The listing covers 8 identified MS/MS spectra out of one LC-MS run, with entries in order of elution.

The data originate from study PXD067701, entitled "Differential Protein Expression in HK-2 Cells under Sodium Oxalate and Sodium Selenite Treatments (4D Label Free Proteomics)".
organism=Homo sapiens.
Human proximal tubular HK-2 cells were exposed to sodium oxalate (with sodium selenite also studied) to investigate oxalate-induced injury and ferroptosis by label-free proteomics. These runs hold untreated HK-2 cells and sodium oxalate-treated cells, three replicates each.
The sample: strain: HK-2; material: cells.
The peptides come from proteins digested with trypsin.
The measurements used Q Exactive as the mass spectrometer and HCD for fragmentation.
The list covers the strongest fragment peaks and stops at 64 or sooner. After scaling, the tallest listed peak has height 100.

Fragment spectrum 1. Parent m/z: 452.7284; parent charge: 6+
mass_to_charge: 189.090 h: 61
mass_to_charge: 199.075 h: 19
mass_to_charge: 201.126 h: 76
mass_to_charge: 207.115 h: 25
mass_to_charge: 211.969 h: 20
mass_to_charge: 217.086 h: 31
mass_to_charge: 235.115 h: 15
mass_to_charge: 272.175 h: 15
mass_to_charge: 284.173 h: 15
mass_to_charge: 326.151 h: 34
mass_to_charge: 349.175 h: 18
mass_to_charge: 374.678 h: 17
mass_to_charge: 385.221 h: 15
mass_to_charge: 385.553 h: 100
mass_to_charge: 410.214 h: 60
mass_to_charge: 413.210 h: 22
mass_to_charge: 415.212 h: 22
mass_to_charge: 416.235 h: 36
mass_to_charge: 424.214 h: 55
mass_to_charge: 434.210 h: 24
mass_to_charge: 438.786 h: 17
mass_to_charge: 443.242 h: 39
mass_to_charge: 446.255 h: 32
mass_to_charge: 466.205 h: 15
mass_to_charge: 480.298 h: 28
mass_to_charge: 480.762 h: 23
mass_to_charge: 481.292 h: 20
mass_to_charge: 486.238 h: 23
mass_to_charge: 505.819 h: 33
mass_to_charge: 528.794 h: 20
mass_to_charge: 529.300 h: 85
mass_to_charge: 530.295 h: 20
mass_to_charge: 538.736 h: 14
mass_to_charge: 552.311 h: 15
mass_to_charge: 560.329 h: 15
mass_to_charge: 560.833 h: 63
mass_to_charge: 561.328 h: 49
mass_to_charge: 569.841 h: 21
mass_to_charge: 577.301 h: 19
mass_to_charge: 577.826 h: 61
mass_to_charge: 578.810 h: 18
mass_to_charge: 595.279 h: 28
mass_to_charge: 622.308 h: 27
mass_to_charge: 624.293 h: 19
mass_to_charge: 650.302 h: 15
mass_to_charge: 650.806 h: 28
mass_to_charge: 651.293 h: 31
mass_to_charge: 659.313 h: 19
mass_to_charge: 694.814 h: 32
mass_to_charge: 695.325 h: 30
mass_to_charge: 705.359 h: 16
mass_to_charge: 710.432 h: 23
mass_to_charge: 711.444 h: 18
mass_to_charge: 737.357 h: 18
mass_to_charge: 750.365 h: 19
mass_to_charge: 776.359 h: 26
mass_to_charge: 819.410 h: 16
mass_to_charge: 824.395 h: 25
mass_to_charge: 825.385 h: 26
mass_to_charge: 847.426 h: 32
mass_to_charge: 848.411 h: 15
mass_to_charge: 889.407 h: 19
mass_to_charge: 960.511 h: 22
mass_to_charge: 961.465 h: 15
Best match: SLPSGSHQGPVIYAQLDHSGGHHSDK (90%)
Modified residues: none
Calculated mass: 2710.2848 Da
Precursor mass error: +15.4 ppm
Backbone bonds with an ion: 7 of 25
Protein's organism: Homo sapiens
Labelled peaks: 201.13 [b2], 349.18 [y3], 486.24 [y4], 538.74 [y10++], 595.28 [y11++], 650.30 [y12-H2O++], 659.31 [y12++], 776.36 [y14++], 824.40 [y15-NH3++]

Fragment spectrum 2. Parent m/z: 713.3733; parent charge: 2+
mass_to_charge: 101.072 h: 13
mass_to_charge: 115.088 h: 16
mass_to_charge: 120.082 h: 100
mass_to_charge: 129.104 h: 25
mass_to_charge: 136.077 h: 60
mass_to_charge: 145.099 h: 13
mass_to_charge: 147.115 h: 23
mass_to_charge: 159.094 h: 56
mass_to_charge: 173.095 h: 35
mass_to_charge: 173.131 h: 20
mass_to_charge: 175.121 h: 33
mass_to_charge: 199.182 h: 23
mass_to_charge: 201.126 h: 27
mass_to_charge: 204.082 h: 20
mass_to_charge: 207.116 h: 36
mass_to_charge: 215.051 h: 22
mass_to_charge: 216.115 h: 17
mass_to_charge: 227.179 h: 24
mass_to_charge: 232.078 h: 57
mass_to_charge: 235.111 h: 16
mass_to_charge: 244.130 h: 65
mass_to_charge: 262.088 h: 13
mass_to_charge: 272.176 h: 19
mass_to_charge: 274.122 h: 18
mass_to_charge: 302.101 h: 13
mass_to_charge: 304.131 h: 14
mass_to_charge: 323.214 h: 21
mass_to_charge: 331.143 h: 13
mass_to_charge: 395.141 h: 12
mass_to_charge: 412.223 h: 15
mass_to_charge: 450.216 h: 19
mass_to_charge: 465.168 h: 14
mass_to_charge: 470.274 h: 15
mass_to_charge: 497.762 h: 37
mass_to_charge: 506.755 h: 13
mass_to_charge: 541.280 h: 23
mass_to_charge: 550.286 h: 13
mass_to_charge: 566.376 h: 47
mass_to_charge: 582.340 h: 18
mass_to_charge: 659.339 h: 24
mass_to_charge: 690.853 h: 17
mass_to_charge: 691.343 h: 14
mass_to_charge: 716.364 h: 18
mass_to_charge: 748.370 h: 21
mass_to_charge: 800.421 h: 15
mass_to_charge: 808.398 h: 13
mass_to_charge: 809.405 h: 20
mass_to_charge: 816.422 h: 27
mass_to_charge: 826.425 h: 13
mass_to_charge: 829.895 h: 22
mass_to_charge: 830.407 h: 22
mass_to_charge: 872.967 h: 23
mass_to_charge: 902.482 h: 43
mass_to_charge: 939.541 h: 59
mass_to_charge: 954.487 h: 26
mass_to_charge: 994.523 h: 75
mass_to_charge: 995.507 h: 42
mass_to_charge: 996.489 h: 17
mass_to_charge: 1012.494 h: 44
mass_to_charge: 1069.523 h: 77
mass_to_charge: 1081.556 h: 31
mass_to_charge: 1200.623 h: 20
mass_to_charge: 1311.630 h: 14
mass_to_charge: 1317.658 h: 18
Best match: TAALGPDSMGGPVPR (99%)
Modified residues: none
Calculated mass: 1424.7082 Da
Precursor mass error: +16.7 ppm
Backbone bonds with an ion: 8 of 14
Protein's organism: Homo sapiens
Labelled peaks: 145.10 [a2], 173.10 [b2], 175.12 [y1], 244.13 [b3], 272.18 [y2], 506.76 [y10++], 582.34 [y6], 800.42 [y8], 1012.49 [y10], 1069.52 [y11]

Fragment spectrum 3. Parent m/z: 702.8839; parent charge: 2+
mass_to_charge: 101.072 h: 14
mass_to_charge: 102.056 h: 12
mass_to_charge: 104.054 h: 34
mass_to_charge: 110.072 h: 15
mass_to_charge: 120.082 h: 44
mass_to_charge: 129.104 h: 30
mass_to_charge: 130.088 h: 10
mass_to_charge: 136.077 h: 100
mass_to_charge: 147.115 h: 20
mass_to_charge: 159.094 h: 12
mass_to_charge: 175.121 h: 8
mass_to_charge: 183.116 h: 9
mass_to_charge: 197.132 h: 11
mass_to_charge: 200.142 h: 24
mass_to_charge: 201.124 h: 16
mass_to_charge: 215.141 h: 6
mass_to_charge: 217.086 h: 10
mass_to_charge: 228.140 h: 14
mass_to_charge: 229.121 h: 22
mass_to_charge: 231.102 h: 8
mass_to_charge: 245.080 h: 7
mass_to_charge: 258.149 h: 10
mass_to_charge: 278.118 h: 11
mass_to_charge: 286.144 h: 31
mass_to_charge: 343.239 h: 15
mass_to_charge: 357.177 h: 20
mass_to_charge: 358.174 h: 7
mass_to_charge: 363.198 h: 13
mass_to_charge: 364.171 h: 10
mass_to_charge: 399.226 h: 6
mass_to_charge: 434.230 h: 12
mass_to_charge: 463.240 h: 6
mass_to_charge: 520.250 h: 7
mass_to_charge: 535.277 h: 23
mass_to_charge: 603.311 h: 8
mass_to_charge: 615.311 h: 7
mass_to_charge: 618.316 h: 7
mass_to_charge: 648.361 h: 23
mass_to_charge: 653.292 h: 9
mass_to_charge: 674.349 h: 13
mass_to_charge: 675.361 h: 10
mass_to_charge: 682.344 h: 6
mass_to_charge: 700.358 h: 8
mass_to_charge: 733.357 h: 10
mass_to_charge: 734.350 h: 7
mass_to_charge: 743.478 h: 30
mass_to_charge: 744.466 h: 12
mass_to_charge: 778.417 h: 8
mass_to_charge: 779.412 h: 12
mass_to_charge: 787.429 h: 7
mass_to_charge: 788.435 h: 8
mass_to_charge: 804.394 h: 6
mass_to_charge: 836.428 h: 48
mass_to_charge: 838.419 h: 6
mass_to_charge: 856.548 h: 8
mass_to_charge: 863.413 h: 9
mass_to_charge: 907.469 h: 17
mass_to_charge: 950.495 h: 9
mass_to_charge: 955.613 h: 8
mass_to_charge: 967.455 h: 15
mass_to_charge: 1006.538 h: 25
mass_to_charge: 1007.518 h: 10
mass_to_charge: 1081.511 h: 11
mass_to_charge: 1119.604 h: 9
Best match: DGLIVETLTVGC[Carbamidomethyl]K (98%)
Modified residues: carbamidomethylation on C12
Calculated mass: 1403.7330 Da
Precursor mass error: +14.4 ppm
Backbone bonds with an ion: 7 of 12
Protein's organism: Homo sapiens
Labelled peaks: 102.06 [imm E], 129.10 [y1-H2O], 130.09 [y1-NH3], 147.12 [y1], 258.15 [a3], 286.14 [b3], 364.17 [y3], 399.23 [b4], 463.24 [y4], 778.42 [y7], 907.47 [y8], 1006.54 [y9]

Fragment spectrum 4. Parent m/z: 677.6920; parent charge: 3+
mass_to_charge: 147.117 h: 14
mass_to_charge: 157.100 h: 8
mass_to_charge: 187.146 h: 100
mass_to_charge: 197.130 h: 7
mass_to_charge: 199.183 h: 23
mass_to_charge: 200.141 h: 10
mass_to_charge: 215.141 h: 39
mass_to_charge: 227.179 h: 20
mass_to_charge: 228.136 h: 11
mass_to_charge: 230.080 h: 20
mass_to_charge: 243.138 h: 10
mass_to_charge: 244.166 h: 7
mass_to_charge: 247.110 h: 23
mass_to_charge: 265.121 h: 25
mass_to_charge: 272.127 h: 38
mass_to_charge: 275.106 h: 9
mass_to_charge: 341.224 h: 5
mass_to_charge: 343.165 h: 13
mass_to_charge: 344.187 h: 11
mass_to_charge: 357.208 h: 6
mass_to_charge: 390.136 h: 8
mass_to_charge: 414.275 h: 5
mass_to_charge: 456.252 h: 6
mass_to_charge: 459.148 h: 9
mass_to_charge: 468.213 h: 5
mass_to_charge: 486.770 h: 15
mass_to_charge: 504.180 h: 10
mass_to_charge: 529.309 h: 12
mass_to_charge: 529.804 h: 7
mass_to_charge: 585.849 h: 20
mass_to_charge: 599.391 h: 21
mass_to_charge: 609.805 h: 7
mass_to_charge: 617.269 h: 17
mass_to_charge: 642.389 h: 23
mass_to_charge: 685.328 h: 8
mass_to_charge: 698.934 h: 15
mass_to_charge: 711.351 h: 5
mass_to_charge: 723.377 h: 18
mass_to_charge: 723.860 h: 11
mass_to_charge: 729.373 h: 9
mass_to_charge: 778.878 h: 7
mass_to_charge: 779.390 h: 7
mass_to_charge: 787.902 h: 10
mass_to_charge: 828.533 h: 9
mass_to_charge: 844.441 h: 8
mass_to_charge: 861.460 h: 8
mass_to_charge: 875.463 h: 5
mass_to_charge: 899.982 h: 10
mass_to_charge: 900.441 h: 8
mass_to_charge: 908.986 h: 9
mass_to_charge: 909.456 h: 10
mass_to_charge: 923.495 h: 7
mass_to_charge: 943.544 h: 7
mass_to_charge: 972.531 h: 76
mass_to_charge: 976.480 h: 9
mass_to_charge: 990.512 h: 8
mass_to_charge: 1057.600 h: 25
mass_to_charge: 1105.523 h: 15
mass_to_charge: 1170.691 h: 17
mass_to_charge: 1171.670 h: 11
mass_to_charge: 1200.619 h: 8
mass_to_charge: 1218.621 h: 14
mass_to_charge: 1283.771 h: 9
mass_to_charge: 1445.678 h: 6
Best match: TIELEGGLLEDHFETTVK (90%)
Modified residues: none
Calculated mass: 2030.0208 Da
Precursor mass error: +16.4 ppm
Backbone bonds with an ion: 9 of 17
Protein's organism: Homo sapiens
Labelled peaks: 147.12 [y1], 187.15 [a2], 197.13 [b2-H2O], 215.14 [b2], 228.14 [internal GGL], 341.22 [internal GGLL], 344.19 [b3], 609.81 [y10++], 723.38 [y13++], 778.88 [y14-H2O++], 779.39 [y14-NH3++], 787.90 [y14++], 844.44 [y15++], 861.46 [y7], 900.44 [y16-NH3++], 976.48 [y8], 1105.52 [y9], 1200.62 [y10-H2O], 1218.62 [y10]

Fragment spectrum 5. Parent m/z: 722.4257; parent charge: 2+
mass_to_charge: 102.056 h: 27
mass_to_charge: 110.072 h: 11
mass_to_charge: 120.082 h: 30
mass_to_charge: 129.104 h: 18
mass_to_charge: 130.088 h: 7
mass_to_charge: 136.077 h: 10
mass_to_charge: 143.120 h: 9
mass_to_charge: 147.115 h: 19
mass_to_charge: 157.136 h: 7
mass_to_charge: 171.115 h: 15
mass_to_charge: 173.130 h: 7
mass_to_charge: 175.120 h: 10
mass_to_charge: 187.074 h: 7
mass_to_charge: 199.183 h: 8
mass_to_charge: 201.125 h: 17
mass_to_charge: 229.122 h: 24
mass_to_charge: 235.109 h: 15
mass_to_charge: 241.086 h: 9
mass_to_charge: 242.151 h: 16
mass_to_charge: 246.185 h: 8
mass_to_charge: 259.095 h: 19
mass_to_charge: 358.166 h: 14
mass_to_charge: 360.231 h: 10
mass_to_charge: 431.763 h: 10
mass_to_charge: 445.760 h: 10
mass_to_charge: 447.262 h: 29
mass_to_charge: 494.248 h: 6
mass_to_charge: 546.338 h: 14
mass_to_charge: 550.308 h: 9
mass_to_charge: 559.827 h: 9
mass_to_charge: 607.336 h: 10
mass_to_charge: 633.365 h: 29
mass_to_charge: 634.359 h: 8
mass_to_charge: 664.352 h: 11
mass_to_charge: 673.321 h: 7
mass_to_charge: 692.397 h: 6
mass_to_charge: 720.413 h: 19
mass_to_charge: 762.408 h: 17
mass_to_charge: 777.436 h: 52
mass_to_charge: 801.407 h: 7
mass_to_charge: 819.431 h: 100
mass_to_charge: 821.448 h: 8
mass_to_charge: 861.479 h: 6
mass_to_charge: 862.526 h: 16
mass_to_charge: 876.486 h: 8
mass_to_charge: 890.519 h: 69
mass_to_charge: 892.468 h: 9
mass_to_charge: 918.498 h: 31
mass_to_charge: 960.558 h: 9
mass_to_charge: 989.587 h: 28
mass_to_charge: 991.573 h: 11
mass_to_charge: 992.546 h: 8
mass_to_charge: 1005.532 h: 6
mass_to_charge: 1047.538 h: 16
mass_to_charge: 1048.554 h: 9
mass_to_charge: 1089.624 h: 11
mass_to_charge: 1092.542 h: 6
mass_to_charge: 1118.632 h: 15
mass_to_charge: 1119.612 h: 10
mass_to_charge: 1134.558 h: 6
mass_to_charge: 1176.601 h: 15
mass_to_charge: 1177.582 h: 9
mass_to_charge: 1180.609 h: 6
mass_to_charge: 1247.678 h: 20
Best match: VAALEQQVLMLTK (90%)
Modified residues: none
Calculated mass: 1442.8167 Da
Precursor mass error: +14.0 ppm
Backbone bonds with an ion: 4 of 12
Protein's organism: Homo sapiens
Labelled peaks: 102.06 [imm E], 129.10 [y1-H2O], 130.09 [y1-NH3], 143.12 [a2], 147.12 [y1], 171.12 [b2], 242.15 [b3], 821.45 [b8-H2O], 960.56 [y8]

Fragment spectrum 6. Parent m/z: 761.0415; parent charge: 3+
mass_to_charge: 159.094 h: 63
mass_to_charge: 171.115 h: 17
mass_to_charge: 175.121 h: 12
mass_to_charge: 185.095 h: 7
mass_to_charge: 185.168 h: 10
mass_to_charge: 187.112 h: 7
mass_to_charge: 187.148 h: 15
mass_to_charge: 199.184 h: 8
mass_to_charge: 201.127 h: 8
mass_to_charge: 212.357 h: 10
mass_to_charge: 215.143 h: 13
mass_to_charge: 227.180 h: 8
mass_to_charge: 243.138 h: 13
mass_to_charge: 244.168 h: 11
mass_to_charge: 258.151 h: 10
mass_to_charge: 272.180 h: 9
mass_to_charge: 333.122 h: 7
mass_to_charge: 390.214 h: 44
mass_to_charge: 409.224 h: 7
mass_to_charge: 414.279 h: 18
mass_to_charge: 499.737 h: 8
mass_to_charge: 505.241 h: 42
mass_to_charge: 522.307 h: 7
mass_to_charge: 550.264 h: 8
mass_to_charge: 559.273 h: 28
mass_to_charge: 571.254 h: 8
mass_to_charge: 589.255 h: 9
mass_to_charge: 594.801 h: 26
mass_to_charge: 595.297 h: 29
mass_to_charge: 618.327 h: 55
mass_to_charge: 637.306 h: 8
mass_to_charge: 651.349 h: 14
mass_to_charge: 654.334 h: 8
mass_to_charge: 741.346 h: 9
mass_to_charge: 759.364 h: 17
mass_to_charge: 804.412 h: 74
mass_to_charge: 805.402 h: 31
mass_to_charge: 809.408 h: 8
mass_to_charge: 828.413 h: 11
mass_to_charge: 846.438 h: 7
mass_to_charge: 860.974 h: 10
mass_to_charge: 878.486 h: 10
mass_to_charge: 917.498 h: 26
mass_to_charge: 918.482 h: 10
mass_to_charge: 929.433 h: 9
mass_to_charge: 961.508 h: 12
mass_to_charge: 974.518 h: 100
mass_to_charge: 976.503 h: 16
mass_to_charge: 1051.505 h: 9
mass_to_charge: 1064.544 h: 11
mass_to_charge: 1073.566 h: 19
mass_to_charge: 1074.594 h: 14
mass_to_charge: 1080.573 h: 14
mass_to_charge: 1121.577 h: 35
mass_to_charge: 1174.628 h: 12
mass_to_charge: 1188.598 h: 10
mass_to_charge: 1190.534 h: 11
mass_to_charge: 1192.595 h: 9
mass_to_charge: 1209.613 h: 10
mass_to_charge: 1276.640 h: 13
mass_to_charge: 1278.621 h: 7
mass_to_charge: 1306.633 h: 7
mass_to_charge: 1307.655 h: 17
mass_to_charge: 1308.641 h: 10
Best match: VASEDSGLSTC[Carbamidomethyl]TVGLWIDAGSR (99%)
Modified residues: carbamidomethylation on C11
Calculated mass: 2280.0692 Da
Precursor mass error: +14.6 ppm
Backbone bonds with an ion: 13 of 21
Protein's organism: Homo sapiens
Labelled peaks: 159.09 [imm W], 171.12 [b2], 175.12 [y1], 201.13 [internal LS], 258.15 [b3], 390.21 [y4], 505.24 [y5], 571.25 [b6-H2O], 589.26 [b6], 618.33 [y6], 741.35 [b8-H2O], 759.36 [b8], 804.41 [y7], 809.41 [y15-H2O++], 917.50 [y8], 929.43 [b10-H2O], 974.52 [y9], 1073.57 [y10], 1174.63 [y11], 1190.53 [b12-H2O]

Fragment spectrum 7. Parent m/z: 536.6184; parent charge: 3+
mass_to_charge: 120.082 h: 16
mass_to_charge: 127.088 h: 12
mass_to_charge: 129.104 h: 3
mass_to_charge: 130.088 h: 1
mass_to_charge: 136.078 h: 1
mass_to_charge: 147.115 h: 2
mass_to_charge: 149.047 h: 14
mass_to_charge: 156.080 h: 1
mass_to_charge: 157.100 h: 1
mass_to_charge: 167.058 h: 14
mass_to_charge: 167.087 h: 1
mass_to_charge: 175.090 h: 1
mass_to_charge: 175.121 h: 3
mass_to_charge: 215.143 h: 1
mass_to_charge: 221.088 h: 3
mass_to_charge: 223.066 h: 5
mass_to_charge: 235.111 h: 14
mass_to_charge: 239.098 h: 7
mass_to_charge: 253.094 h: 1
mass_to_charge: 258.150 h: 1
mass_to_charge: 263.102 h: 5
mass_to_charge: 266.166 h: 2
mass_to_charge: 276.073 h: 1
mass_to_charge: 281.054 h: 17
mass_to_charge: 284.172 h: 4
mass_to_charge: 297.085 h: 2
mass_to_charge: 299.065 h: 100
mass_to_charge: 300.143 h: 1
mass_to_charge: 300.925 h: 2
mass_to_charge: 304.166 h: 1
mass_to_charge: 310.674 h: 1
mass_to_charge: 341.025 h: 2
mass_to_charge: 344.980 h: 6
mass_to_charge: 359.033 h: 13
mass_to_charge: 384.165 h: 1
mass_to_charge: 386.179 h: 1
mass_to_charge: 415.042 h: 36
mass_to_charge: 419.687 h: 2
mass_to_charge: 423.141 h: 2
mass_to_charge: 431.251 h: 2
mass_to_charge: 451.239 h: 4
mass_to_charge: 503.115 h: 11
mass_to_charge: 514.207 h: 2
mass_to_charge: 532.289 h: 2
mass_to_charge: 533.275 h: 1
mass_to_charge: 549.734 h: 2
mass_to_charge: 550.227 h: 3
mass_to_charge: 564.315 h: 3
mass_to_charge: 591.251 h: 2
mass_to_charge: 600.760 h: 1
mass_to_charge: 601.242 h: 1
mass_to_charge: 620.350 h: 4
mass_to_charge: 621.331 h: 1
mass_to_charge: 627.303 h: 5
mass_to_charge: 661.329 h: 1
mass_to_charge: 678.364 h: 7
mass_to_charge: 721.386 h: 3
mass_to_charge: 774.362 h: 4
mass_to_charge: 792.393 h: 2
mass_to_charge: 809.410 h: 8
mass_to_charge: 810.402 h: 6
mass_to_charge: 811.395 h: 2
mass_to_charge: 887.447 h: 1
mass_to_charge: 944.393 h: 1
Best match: DHGGFLFITPTFQK (90%)
Modified residues: none
Calculated mass: 1606.8144 Da
Precursor mass error: +11.8 ppm
Backbone bonds with an ion: 6 of 13
Protein's organism: Homo sapiens
Labelled peaks: 120.08 [imm F], 129.10 [y1-H2O], 130.09 [y1-NH3], 147.12 [y1], 253.09 [b2], 310.67 [y5++], 514.21 [b5], 620.35 [y5], 678.36 [y12++], 721.39 [y6], 774.36 [b7], 887.45 [b8]

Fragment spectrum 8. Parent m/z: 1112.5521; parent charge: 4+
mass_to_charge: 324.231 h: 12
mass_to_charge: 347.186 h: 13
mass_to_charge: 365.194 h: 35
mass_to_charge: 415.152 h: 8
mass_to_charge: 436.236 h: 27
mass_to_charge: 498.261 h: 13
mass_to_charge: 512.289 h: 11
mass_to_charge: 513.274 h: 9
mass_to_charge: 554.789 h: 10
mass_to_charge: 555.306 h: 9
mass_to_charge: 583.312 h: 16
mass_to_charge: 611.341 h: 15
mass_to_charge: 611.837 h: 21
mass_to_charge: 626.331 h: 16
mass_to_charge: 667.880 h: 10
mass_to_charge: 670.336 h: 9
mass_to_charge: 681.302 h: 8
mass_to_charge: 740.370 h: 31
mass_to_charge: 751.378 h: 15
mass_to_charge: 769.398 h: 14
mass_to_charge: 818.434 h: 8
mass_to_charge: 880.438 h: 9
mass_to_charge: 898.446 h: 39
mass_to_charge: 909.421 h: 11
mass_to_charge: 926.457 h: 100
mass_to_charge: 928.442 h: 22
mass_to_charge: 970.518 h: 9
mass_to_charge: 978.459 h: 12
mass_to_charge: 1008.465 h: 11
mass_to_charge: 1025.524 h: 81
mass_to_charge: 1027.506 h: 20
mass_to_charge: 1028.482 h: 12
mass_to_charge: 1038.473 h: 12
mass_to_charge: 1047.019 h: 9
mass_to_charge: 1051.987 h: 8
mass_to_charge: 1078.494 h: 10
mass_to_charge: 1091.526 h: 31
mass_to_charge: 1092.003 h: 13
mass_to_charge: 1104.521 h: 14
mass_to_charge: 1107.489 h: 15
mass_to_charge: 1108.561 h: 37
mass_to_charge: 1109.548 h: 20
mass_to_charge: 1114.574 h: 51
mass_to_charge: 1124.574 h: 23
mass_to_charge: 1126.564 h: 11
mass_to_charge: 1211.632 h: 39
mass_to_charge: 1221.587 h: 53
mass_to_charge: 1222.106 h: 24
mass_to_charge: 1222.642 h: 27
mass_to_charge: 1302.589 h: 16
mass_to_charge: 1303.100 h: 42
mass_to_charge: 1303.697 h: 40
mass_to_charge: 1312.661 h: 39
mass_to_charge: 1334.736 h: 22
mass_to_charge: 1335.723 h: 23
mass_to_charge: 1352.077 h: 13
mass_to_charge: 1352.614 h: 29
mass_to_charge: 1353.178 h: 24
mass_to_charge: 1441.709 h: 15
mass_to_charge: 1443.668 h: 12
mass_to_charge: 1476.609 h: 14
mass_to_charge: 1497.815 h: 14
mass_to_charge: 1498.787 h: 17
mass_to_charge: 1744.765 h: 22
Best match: NLHAFSVEPLLIYPTHYTGDDGYVSDTETSVVWNNEHVK (90%)
Modified residues: none
Calculated mass: 4446.1081 Da
Precursor mass error: +16.0 ppm
Backbone bonds with an ion: 18 of 38
Protein's organism: Homo sapiens
Labelled peaks: 324.23 [internal PLL], 347.19 [b3-H2O], 365.19 [b3], 436.24 [b4], 512.29 [y4], 554.79 [b10++], 611.34 [b11++], 626.33 [y5], 667.88 [b12++], 670.34 [b6], 740.37 [y6], 751.38 [b7-H2O], 769.40 [b7], 880.44 [b8-H2O], 898.45 [b8], 909.42 [y7-NH3], 926.46 [y7], 978.46 [b9-NH3], 1025.52 [y8], 1038.47 [y27+++], 1108.56 [b10], 1124.57 [y9], 1126.56 [b20-NH3++], 1211.63 [y10], 1312.66 [y11], 1334.74 [b12], 1441.71 [y12], 1497.82 [b13]